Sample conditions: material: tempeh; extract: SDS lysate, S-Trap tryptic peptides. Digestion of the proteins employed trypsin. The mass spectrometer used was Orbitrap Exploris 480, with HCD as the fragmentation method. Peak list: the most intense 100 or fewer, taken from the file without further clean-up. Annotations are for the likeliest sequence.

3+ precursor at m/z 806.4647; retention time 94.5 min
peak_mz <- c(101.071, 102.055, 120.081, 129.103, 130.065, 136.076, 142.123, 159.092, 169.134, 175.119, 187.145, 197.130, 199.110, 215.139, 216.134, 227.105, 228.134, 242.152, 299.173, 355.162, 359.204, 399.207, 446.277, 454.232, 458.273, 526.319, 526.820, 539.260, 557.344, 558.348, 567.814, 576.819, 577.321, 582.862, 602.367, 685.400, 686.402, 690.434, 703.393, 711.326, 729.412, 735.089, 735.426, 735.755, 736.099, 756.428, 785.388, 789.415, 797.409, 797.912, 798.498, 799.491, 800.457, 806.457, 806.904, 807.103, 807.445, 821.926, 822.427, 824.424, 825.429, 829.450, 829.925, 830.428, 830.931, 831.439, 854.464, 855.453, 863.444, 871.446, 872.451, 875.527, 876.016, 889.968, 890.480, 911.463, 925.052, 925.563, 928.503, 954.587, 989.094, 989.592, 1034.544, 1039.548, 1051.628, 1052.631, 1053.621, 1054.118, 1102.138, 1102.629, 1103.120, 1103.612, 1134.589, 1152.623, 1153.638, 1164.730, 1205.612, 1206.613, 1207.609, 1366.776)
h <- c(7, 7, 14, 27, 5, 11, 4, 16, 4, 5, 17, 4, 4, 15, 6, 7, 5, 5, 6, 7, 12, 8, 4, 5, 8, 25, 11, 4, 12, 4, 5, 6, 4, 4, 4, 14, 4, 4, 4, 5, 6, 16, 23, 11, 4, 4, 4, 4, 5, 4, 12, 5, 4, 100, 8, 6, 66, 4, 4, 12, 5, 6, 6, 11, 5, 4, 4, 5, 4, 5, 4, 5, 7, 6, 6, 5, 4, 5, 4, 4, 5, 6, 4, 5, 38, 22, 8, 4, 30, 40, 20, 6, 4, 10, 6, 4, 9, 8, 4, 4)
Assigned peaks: 1051.628 y10, 1102.138 y20++, 526.319 y10++, 735.426 y20+++ M+1, 1052.631 y10 M+1, 187.145 a2, 735.089 y20+++, 215.139 b2, 685.400 y6, 798.498 y7, 359.204 y3, 557.344 y5, 526.820 y10++ M+1, 735.755 y20+++ M+2, 458.273 y4, 1053.621 y19++, 355.162 internal PEQ, 102.055 imm. E, 101.071 imm. Q, 989.592 y18++ M+1, 454.232 internal PEQV, 989.094 y18++, 175.119 y1, 875.527 y16++, 797.409 b7, 925.052 y17++, 1164.730 y11, 686.402 y6 M+1, 582.862 y11++, 690.434 y13++, 954.587 y9, 197.130 b2-H2O, 1366.776 b12, 1054.118 y19++ M+1, 800.457 prec-H2O+++, 558.348 y5 M+1
Sequence: LTPEQVEQISKLPGVLQVVPSR 0.99
Mass error: +1.4 ppm
Matched intensity: 38%
Backbone bonds with an ion: 16 of 21
Precursor neutral mass: 2416.372 Da